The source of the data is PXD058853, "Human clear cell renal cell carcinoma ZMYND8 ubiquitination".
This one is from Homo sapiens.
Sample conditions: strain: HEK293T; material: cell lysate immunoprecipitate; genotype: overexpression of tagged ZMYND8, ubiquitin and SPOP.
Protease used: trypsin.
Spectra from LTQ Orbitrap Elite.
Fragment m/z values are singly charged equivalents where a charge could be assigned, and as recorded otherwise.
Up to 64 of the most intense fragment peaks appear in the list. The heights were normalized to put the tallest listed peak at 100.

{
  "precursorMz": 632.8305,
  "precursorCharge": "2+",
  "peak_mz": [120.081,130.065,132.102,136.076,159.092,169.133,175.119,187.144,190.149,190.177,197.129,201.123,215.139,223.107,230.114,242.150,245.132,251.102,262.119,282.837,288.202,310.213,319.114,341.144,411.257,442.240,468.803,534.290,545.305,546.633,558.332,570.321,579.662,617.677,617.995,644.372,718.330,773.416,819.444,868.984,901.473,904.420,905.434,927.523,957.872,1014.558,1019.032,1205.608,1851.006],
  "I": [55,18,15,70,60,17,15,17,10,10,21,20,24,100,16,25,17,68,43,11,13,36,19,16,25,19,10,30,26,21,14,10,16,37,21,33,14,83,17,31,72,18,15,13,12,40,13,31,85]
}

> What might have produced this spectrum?
SYLQEVEQLR - secure

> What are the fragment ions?
y1 (175.12) | y2 (288.20) | y4 (545.31) | y5 (644.37) | y6 (773.42) | y7 (901.47) | y8 (1014.56) | b2 (251.10) | y7-H2O++ (442.24) | a2 (223.11) | imm Y (136.08)

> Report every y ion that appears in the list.
y1, y2, y4, y5, y6, y7 and y8.

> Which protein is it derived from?
RNA-binding protein FXR2 (FXR2, P51116), residues 366 to 375.

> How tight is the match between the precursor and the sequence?
The computed m/z is 632.8302; the error is therefore +0.4 ppm.